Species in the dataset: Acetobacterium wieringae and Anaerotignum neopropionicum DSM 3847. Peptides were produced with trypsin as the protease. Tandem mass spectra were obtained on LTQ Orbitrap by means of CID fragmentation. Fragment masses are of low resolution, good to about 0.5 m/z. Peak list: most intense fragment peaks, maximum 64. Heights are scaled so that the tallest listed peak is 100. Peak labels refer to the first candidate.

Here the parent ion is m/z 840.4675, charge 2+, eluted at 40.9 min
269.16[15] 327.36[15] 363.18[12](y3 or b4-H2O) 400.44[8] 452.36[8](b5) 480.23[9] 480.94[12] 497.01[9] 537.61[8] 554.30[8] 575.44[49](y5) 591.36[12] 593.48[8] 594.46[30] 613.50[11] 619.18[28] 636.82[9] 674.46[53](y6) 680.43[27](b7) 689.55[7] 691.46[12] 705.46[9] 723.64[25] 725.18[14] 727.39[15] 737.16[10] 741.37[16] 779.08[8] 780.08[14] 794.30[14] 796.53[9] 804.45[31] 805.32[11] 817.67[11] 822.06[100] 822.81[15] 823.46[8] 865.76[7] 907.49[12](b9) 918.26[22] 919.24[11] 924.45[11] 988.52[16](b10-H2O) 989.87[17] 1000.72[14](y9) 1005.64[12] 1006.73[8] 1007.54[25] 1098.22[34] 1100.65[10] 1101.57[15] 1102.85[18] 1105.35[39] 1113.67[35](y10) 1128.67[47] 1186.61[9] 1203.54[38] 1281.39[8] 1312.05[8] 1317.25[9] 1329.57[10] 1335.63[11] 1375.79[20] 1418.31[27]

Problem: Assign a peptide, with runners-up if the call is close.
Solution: {"LGLPADIVQVVPDTSR": 0.99}

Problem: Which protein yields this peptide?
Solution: Gamma-glutamyl phosphate reductase (proA, A0A136WDJ8, Anaerotignum neopropionicum), residues 168 to 183.

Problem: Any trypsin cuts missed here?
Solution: No site was missed.